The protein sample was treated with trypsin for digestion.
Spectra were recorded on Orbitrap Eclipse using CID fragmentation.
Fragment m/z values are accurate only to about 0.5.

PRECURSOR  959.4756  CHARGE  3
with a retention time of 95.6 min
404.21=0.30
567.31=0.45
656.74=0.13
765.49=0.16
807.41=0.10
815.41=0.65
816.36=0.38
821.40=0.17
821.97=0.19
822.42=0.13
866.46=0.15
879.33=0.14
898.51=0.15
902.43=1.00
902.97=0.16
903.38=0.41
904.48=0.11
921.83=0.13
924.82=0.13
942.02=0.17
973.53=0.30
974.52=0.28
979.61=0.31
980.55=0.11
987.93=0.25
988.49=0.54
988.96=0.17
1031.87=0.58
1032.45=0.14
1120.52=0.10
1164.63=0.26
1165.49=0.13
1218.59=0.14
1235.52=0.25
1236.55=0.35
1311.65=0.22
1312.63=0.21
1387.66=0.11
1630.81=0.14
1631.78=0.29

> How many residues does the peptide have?
23 residues.

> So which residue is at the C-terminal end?
R, arginine.

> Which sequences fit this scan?
[TMTpro]-VYPSDIGQFC[Carbamidomethyl]GIDFASPLTEAER
Match confidence: 0.99

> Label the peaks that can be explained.
815.41: y7+, 902.43: y8+, 973.53: y9+, 1120.52: y10+, 1235.52: y11+, 404.21: b1+, 567.31: b2+, 866.46: b5+, 979.61: b6+, 1164.63: b8+, 1311.65: b9+, 821.40: b12++, 879.33: b13++, 987.93: b15++, 1031.87: b16++, 1387.66: y13-H2O+, 816.36: y7+ 13C, 980.55: b6+ 13C, 1165.49: b8+ 13C, 1312.63: b9+ 13C